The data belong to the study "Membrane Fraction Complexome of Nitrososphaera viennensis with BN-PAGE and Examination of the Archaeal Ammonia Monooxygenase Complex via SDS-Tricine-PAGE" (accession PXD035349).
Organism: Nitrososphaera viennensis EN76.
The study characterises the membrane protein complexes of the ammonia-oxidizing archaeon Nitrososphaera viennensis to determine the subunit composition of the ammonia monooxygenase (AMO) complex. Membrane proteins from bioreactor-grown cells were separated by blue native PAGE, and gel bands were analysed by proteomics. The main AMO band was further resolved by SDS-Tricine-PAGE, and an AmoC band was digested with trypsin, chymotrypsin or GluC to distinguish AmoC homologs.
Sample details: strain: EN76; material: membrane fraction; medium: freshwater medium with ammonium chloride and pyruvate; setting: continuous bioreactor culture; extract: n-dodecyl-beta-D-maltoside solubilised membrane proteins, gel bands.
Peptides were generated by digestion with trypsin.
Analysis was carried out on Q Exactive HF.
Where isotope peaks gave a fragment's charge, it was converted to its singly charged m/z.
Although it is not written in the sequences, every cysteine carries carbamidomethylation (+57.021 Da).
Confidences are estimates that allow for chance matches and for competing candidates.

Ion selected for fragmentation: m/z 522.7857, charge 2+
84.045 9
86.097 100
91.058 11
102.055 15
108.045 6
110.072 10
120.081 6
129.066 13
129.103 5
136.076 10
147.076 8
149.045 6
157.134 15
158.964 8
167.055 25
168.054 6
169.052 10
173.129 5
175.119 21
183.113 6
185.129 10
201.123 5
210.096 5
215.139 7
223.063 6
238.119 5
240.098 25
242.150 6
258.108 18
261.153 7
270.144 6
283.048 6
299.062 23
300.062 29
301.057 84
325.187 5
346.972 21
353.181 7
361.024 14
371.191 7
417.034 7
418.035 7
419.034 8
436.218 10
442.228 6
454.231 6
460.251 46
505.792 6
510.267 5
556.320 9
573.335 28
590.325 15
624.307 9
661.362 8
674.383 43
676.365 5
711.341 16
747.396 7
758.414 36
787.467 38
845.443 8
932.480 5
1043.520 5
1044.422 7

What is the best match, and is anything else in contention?
EQLTLGLDR
Probability: 99%

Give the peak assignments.
86.10 -> imm(L/I), 460.25 -> y4, 674.38 -> y6, 787.47 -> y7, 573.34 -> y5, 240.10 -> b2-H2O, 175.12 -> y1, 258.11 -> b2, 102.06 -> a1, 84.05 -> imm(E-H2O), 353.18 -> b3-H2O, 371.19 -> b3, 454.23 -> b4-H2O